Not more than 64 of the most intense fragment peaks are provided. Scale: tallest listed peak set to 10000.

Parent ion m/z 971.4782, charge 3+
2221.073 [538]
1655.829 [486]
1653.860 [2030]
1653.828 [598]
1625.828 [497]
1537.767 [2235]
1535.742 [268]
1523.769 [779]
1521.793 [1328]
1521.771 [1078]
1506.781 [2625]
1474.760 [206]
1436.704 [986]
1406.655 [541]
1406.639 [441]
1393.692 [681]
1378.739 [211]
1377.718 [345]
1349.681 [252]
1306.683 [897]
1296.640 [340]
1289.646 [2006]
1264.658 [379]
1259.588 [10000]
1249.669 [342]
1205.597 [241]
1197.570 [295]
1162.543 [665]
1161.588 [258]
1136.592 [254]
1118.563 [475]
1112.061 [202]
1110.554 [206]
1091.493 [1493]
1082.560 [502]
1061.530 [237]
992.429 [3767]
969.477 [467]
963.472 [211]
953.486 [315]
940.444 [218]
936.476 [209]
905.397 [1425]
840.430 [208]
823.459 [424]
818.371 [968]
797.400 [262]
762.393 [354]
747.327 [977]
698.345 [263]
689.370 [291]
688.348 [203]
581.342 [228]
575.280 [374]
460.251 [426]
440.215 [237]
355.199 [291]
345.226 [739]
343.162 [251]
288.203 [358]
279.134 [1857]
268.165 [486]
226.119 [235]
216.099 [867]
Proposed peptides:
* LPDVIREPESLGAEFPAVSSAGDDDGLR | 99%
Modified residues: none
Calculated monoisotopic mass: 2911.4199 Da
Precursor error: -2.5 ppm
Bond coverage: 18 of 27
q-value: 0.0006
From protein: Uncharacterized protein pbxip1a isoform X1 (pbxip1a, A0A8M2B630)
Protein positions: 282-309
Protein's organism: Danio rerio
Ions assigned: internal SAG at 216.099; internal PAV at 268.165; y5-H2O²⁺ at 279.134; y2 at 288.203; y3 at 345.226; internal PAVS at 355.199; y4 at 460.251; y5 at 575.280; internal PDVIR at 581.342; b13²⁺ at 689.370; y7 at 747.327; y8 at 818.371; b7 at 823.459; y9 at 905.397; y10 at 992.429; y11 at 1091.493; b22²⁺ at 1112.061; b10-H2O at 1118.563; b10 at 1136.592; y12 at 1162.543; b11 at 1249.669; y13 at 1259.588; b12 at 1306.683; b13 at 1377.718; y14 at 1406.655; b14 at 1506.781; b15 at 1653.860

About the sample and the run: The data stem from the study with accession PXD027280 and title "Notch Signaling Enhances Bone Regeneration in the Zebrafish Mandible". Sample source (organism): Danio rerio. Experimental condition: material: regenerating mandible tissue. Enzymatic digestion was performed using trypsin. Mass spectrometer: Q Exactive HF. The software merged each recognised isotope cluster into one peak at charge 1.